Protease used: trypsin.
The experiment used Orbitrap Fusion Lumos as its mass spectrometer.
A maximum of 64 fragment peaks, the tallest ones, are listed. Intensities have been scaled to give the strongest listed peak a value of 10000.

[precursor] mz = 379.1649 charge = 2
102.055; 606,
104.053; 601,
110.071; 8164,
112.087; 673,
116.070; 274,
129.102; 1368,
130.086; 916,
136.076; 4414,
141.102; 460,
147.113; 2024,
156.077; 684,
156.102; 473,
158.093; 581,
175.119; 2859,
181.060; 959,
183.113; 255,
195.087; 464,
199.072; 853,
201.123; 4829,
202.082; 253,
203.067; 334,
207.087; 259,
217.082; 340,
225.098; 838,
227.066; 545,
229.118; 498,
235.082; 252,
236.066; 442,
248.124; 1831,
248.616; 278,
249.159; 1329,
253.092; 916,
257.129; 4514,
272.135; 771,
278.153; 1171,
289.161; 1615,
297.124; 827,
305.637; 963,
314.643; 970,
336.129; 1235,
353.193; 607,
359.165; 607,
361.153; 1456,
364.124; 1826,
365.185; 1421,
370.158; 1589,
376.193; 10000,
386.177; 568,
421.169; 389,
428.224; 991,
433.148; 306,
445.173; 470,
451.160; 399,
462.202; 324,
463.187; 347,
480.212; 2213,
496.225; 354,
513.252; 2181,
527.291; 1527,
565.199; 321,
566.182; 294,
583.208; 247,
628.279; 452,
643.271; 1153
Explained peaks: 175.119 is y1+, 289.161 is y3+, 376.193 is y4+, 513.252 is y5+, 257.129 is y5++, 628.279 is y6+, 314.643 is y6++, 583.208 is b6+, 158.093 is y1-NH3+, 272.135 is y3-NH3+, 359.165 is y4-NH3+, 496.225 is y5-NH3+, 248.124 is y5-H2O++, 248.616 is y5-NH3++, 305.637 is y6-H2O++, 227.066 is b2-H2O+, 364.124 is b3-H2O+, 451.160 is b4-H2O+, 565.199 is b6-H2O+, 102.055 is a1+, 217.082 is a2+, 370.158 is prec-H2O++, 202.082 is int. SGG, 207.087 is int. HS-H2O, 225.098 is int. HS, 253.092 is int. DH, 110.071 is imm(H), 112.087 is imm(R-NH3)
Best match: EDHSGGR
Confidence: fair
Could also be: none found